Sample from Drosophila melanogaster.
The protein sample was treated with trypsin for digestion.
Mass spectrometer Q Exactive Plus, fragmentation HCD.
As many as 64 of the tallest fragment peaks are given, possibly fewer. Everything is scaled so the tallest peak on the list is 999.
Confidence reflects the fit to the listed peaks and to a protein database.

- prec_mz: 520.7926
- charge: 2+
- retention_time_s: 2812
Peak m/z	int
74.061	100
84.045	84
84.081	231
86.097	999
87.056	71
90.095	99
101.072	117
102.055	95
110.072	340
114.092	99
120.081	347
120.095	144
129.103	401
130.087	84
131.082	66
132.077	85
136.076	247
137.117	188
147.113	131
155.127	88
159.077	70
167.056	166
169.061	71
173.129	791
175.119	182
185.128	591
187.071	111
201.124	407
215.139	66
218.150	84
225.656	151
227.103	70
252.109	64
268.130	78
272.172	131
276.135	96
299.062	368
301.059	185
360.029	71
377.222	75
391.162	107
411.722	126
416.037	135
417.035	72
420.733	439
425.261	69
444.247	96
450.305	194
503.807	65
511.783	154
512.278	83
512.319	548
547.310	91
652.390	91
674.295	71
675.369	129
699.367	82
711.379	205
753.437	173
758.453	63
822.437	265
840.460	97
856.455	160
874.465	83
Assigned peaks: nothing assigned
Proposed peptide: unidentified
Neutral mass: 1039.571 Da